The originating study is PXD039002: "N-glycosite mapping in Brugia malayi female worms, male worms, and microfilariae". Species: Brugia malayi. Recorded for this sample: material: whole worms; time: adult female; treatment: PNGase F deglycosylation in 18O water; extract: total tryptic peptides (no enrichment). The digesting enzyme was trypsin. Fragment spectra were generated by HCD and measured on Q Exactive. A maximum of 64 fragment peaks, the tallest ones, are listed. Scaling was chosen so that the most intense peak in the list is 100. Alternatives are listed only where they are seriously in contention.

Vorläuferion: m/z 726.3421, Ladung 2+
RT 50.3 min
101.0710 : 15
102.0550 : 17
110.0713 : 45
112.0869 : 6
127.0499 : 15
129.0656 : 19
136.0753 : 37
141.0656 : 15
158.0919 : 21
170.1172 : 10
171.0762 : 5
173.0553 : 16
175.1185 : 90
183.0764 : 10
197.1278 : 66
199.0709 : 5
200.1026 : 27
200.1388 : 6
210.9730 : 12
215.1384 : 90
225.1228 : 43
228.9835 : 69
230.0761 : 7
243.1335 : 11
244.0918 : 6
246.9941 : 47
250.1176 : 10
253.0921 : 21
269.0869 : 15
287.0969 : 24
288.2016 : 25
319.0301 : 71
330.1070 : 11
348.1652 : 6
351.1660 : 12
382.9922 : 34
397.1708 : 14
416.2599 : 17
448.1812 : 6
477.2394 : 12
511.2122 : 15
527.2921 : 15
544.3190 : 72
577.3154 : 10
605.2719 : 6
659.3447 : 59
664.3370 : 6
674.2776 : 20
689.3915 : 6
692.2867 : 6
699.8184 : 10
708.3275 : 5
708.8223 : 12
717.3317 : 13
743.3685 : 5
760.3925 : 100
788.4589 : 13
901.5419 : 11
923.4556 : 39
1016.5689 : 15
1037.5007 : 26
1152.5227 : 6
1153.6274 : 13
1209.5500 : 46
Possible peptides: {"ELGDNYTDQQLR": 0.99}
Modified residues: none | Elemental formula: C60H94N18O24 | Theoretical neutral mass: 1450.6688 Da | Share of listed intensity explained: 57% | Bonds covered: 10 of 11 | Source protein: Citrate synthase (bma-cts-1, A0A0H5S3C9) | Location: 372-383 | Neutral mass: 1450.670 Da
Peak labels:
mz,ion
175.12,y1+
288.20,y2+
416.26,y3+
544.32,y4+
659.34,y5+
760.39,y6+
923.46,y7+
1037.50,y8+
1152.52,y9+
1209.55,y10+
605.27,y10++
243.13,b2+
692.29,b6+
158.09,y1-NH3+
527.29,y4-NH3+
743.37,y6-NH3+
225.12,b2-H2O+
397.17,b4-H2O+
511.21,b5-H2O+
674.28,b6-H2O+
102.06,a1+
215.14,a2+
717.33,precursor-H2O++
173.06,int. GD
230.08,int. DN
244.09,int. DQ
287.10,int. GDN
101.07,Q immonium
112.09,R-NH3 immonium
136.08,Y immonium